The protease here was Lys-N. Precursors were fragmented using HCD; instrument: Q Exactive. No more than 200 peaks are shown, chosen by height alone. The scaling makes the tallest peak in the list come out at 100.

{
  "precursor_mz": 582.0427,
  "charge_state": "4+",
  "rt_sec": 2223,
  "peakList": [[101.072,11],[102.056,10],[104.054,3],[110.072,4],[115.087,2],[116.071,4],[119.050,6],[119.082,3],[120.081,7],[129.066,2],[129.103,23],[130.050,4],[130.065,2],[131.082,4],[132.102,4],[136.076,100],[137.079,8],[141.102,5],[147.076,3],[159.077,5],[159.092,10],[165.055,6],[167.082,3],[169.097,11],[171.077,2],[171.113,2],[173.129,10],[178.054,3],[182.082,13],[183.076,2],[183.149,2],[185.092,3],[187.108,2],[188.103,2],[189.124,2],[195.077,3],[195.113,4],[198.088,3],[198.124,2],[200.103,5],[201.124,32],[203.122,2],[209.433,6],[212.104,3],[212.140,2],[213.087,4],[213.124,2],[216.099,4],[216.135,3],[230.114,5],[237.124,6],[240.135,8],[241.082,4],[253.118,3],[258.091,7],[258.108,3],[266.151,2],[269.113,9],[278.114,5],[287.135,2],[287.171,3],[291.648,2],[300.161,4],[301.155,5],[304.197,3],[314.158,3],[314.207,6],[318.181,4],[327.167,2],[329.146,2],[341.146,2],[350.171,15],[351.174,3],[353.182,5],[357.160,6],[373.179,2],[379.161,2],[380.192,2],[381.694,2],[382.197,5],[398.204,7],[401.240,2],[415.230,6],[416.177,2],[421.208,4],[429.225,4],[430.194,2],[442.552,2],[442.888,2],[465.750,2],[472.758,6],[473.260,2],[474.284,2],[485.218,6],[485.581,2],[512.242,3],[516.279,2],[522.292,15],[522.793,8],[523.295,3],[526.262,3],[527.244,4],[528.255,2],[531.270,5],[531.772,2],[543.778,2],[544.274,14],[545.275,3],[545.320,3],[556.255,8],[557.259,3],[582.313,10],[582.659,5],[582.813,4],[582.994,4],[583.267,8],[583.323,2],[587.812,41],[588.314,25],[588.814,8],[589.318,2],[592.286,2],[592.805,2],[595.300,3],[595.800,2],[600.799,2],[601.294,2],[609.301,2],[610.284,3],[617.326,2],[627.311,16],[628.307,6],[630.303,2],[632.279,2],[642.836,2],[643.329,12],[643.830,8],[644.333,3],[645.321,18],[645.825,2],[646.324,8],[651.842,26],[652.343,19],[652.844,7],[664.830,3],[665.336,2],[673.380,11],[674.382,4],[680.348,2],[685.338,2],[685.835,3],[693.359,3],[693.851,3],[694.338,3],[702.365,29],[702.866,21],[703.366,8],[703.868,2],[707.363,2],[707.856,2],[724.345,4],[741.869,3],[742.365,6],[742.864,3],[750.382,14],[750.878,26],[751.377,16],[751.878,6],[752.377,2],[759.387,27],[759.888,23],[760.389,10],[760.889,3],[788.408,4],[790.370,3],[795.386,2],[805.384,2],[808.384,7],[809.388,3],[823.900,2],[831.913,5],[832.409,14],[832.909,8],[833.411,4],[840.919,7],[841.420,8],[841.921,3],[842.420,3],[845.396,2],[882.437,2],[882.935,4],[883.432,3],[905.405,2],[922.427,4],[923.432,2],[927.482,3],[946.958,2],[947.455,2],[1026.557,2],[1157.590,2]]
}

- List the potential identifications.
  KSAQETYNTQMVRDQARWL
Match confidence: 0.99

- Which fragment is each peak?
  immonium Q at 101.072; immonium E at 102.056; immonium M at 104.054; int. SA-CO at 131.082; y1 at 132.102; immonium Y at 136.076; immonium Y iso1 at 137.079; int. SA at 159.077; immonium W at 159.092; int. NT-CO at 188.103; int. NT-H2O at 198.088; b2-H2O at 198.124; int. AQ at 200.103; int. TQ-H2O at 212.104; int. NT at 216.099; b2 at 216.135; int. TQ at 230.114; int. QE at 258.108; int. YN at 278.114; int. SAQ at 287.135; b3 at 287.171; b6-H2O++ at 314.158; y2 at 318.181; int. AQE at 329.146; int. TYN at 379.161; b4-NH3 at 398.204; b4 at 415.230; int. SAQE at 416.177; int. AQET at 430.194; y7++ at 472.758; y7++ iso1 at 473.260; y3 at 474.284; b9++ at 512.242; a5 at 516.279; y8++ at 522.292; y8++ iso1 at 522.793; y8++ iso2 at 523.295; b5-H2O at 526.262; b5-NH3 at 527.244; b5 at 544.274; b5 iso1 at 545.275; y4 at 545.320; y9++ at 587.812; y9++ iso1 at 588.314; y9++ iso2 at 588.814; y9++ iso3 at 589.318; a6 at 617.326; b6-H2O at 627.311; y10-H2O++ at 642.836; y10-NH3++ at 643.329; y10-NH3++ iso1 at 643.830; y10-NH3++ iso2 at 644.333; b6 at 645.321; b6 iso1 at 646.324; y10++ at 651.842; y10++ iso1 at 652.343; y10++ iso2 at 652.844; y5 at 673.380; y5 iso1 at 674.382; y11-H2O++ at 693.359; y11-NH3++ at 693.851; y11++ at 702.365; y11++ iso1 at 702.866; y11++ iso2 at 703.366; y11++ iso3 at 703.868; y12-H2O++ at 750.382; y12-NH3++ at 750.878; y12-NH3++ iso1 at 751.377; y12-NH3++ iso2 at 751.878; y12-NH3++ iso3 at 752.377; y12++ at 759.387; y12++ iso1 at 759.888; y12++ iso2 at 760.389; y12++ iso3 at 760.889; y6 at 788.408; b7-H2O at 790.370; b7 at 808.384; b7 iso1 at 809.388; y13-H2O++ at 831.913; y13-NH3++ at 832.409; y13-NH3++ iso1 at 832.909; y13-NH3++ iso2 at 833.411; y13++ at 840.919; y13++ iso1 at 841.420; y13++ iso2 at 841.921; y13++ iso3 at 842.420; y14-H2O++ at 882.437; y14-NH3++ at 882.935; y14-NH3++ iso1 at 883.432; b8-NH3 at 905.405; b8 at 922.427; b8 iso1 at 923.432; y7-NH3 at 927.482; y15-H2O++ at 946.958; y15-H2O++ iso1 at 947.455; y8-NH3 at 1026.557; y9-NH3 at 1157.590